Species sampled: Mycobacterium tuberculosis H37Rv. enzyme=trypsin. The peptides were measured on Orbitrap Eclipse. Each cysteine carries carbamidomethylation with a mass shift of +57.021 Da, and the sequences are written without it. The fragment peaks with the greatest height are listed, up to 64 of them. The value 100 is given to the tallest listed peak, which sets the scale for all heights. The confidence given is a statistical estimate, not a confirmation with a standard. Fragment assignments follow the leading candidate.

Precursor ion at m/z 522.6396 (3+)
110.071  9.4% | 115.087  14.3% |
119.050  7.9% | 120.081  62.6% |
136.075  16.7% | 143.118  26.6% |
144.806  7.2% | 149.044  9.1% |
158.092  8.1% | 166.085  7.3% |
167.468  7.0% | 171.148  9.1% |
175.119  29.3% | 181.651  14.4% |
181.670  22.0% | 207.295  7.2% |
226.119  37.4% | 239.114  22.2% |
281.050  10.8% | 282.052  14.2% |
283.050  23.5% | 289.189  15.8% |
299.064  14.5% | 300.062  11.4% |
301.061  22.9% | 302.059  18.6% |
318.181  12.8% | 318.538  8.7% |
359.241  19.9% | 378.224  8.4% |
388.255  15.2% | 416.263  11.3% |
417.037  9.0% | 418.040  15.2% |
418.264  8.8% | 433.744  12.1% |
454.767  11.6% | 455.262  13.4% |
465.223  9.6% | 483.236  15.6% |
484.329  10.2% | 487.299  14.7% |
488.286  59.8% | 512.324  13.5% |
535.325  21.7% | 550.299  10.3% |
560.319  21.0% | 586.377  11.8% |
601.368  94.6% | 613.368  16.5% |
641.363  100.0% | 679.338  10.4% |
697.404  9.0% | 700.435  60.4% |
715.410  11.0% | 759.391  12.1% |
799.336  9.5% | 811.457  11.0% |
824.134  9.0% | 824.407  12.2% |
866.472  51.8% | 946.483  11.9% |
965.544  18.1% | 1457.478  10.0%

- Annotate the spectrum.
  175.119 is y1 +R | 359.241 is y3 +LA | 488.286 is y4 +E | 601.368 is y5 +L | 700.435 is y6 +V | 512.324 is b4 | 641.363 is b5 +E | 866.472 is b7 +PQ | 433.744 is b7++ | 965.544 is b8 +V | 158.092 is y1-NH3 | 454.767 is y8-NH3++ | 484.329 is a4 | 613.368 is a5

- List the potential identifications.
    IRELEPQVLELAR [99%]

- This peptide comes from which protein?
  Putative cytochrome P450 123 (cyp123, P9WPP5), residues 110 to 122.

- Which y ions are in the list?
  y1, y3, y4, y5 and y6.